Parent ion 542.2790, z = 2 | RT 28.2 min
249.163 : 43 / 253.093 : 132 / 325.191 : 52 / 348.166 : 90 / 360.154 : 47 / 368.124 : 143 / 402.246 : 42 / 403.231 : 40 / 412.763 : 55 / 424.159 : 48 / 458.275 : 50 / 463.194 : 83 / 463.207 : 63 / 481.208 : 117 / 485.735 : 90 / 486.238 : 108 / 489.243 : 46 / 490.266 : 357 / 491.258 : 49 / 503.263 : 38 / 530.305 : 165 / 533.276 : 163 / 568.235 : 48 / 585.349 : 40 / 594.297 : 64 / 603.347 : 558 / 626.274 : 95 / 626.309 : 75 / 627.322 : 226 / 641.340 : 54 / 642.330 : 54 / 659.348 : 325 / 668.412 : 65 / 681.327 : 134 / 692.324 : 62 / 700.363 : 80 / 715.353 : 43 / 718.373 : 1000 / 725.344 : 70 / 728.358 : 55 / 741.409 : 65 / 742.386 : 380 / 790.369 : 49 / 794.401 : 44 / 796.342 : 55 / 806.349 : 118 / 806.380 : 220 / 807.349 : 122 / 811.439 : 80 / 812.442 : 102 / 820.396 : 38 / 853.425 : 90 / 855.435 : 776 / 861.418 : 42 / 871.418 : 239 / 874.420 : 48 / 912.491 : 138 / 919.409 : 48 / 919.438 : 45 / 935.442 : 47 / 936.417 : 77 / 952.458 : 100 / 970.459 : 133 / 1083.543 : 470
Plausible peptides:
1) LDHDLSLDR (99%)
Mods: none
Error: +7.2 ppm
Share of listed intensity explained: 54%
Protein: DmX-like protein 2 (DMXL2, Q8TDJ6)
Location: 446-454
Observed mass: 1082.543 Da
Ion assignments: 403.231 [y3], 490.266 [y4], 603.347 [y5], 718.373 [y6], 855.435 [y7], 970.459 [y8], 485.735 [y8++], 481.208 [b4], 594.297 [b5], 681.327 [b6], 794.401 [b7], 700.363 [y6-H2O], 952.458 [y8-H2O], 348.166 [b3-H2O], 463.194 [b4-H2O], 533.276 [p-H2O++], 1083.543 [p], 253.093 [internal DH], 368.124 [internal DHD], 486.238 [y8++ iso1]

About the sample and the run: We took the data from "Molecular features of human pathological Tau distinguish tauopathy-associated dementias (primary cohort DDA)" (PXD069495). Species: Homo sapiens. Recorded for this sample: material: cerebral cortex; clinical group: chronic traumatic encephalopathy; extract: sarkosyl-insoluble fraction. Protein digestion was performed with trypsin. The measurements were made on timsTOF Pro.